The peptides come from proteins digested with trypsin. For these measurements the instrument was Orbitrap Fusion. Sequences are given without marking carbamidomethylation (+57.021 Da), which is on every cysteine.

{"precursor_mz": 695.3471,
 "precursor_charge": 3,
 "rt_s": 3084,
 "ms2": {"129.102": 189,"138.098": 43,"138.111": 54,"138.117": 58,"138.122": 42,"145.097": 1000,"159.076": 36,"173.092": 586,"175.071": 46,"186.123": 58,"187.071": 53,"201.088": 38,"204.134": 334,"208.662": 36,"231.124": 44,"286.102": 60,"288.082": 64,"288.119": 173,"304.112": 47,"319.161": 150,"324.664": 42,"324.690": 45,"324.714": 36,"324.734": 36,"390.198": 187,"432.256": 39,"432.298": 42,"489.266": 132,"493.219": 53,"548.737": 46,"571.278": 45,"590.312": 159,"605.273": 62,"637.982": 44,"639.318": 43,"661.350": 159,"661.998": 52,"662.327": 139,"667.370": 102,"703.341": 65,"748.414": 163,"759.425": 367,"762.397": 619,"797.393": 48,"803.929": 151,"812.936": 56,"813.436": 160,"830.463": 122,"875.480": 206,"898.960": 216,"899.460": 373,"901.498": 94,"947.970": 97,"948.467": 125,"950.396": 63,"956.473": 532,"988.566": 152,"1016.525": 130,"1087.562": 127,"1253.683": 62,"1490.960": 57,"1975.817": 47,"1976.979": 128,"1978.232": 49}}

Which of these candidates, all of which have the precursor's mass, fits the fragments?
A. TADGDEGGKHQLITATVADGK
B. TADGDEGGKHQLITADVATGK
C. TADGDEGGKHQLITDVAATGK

Result: A, TADGDEGGKHQLITATVADGK. b and y ions matched to peaks: 18 for A, 15 for B and 14 for C.

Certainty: near certain, 99%
Marked peaks: y2 = 204.134, y3 = 319.161, y4 = 390.198, y5 = 489.266, y6 = 590.312, y7 = 661.350, y8 = 762.397, y9 = 875.480, y10 = 988.566, y12 = 1253.683, y15(2+) = 748.414, y16(2+) = 812.936, y18(2+) = 898.960, y19(2+) = 956.473, y19(3+) = 637.982, b2 = 173.092, b3 = 288.119, b11(2+) = 548.737, b12(2+) = 605.273, y1-H2O = 129.102, y2-H2O = 186.123, y16-H2O(2+) = 803.929, b10-H2O = 950.396, b14-H2O(2+) = 703.341, a2 = 145.097, internal-AD-CO = 159.076, internal-AD = 187.071, internal-DGD = 288.082, y18(2+)+i = 899.460